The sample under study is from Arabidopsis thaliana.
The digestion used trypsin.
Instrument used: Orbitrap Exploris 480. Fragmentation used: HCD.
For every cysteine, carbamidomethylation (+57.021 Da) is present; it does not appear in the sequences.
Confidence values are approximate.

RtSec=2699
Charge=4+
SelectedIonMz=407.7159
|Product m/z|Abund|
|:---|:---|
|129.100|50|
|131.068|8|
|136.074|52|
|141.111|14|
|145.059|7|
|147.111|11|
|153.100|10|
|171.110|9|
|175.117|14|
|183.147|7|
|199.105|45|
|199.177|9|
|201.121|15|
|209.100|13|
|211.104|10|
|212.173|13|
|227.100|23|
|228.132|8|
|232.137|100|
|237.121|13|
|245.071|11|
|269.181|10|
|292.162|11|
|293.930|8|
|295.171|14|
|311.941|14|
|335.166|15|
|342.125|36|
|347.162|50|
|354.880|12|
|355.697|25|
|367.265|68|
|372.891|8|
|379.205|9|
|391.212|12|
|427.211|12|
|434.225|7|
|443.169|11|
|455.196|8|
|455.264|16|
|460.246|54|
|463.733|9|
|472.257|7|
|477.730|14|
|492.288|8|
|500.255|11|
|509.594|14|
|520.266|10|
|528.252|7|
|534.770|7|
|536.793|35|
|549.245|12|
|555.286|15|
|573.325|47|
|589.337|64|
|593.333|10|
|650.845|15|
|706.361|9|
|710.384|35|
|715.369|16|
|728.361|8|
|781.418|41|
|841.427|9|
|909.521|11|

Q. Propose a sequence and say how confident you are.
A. TPEDIYKAHLLDGR - very strong, 99%

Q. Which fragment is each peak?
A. 175.12 [y1] | 232.14 [y2] | 347.16 [y3] | 460.25 [y4] | 573.33 [y5] | 710.38 [y6] | 355.70 [y6^2] | 781.42 [y7] | 391.21 [y7^2] | 909.52 [y8] | 455.26 [y8^2] | 536.79 [y9^2] | 593.33 [y10^2] | 650.85 [y11^2] | 434.23 [y11^3] | 715.37 [y12^2] | 509.59 [y13^3] | 199.11 [b2] | 443.17 [b4] | 528.25 [b9^2] | 706.36 [y12-H2O^2] | 171.11 [a2] | 209.10 [int. AH] | 227.10 [int. PE] | 292.16 [int. YK] | 342.13 [int. PED] | 500.26 [int. YKAH] | 520.27 [int. DIYK] | 136.07 [immonium Y]

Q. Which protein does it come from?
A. 26S proteasome non-ATPase regulatory subunit 2 homolog A (RPN1A, Q9SIV2), residues 343 to 356 (not unique: other genes encoding it, 3).

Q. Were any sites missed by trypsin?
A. Yes, 1; the enzyme did not cut after K7.

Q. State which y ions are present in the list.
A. y1, y2, y3, y4, y5, y6, y7, y8, y9, y10, y11, y12 and y13.